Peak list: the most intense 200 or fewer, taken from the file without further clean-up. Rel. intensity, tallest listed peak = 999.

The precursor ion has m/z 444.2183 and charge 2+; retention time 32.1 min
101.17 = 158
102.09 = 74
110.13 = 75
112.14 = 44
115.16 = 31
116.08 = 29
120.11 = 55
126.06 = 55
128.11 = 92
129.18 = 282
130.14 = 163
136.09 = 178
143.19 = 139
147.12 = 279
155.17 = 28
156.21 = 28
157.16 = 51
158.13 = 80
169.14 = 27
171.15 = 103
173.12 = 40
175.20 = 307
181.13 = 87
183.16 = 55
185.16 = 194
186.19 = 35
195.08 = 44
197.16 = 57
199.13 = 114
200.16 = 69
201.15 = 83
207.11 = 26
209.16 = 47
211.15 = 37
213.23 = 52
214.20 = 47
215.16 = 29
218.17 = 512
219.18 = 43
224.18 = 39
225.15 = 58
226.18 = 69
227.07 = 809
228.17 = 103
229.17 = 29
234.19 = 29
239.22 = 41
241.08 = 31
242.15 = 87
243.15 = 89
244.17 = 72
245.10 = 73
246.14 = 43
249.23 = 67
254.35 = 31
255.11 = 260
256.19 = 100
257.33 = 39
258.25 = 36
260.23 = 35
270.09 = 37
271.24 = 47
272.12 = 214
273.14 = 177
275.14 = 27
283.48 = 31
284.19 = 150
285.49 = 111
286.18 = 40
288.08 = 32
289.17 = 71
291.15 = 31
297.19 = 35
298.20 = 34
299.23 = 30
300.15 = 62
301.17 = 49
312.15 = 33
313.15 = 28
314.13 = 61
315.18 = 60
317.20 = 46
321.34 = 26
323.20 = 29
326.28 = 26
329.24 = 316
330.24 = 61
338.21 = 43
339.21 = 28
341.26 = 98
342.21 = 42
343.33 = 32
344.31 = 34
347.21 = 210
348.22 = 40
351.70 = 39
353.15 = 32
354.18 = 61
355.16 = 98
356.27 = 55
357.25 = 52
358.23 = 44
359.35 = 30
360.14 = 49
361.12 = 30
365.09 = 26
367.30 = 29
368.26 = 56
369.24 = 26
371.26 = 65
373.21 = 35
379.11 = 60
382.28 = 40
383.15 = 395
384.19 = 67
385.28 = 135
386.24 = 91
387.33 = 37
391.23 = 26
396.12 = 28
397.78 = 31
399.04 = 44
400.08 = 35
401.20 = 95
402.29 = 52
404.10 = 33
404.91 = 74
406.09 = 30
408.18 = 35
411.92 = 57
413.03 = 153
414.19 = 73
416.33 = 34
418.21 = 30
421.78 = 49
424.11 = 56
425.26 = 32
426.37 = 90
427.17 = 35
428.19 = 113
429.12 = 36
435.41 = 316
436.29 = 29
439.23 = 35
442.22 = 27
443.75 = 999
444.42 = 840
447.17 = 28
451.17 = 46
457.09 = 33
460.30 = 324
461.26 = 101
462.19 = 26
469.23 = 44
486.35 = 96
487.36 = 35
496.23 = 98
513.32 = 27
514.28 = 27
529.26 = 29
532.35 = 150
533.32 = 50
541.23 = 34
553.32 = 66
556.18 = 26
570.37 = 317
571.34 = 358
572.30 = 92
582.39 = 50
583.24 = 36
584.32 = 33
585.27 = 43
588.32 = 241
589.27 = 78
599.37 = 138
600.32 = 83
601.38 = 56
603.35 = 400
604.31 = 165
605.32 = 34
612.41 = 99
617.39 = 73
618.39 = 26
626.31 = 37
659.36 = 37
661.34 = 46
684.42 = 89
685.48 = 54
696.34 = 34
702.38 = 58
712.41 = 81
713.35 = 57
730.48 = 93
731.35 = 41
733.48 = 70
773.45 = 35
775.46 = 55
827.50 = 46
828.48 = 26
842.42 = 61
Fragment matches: y1 +K at 147.12, y2 +A at 218.17, y3 +E at 347.21, y4 +I at 460.30, y5 +Q at 588.32, y6 +A at 659.36, b2 +C(+125.05)A at 300.15, b3 +Q at 428.19, b4 +I at 541.23, y1-H2O at 129.18, y3-H2O at 329.24, a2 at 272.12, a1 or y2-NH3 at 201.15, parent-H2O++ at 435.41, b3 M+1 at 429.12, y4 M+1 at 461.26, y5 M+1 at 589.27
Proposed peptide: C(+125.05)AQIEAK (prob. 0.98)
Formula: C37H62N10O13S
Monoisotopic mass: 886.4219 Da
Precursor mass error: +0.2 ppm
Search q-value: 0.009
Precursor neutral mass: 886.422 Da
Order taken from the database: none

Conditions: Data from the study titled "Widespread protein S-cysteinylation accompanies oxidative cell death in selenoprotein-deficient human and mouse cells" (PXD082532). The study's record names Homo sapiens and Mus musculus. Experimental condition: extract: in-gel tryptic digest. Protein cleavage by trypsin. Fragmentation by HCD; spectra measured on Orbitrap Fusion Lumos. Fragment masses are of low resolution, good to about 0.5 m/z.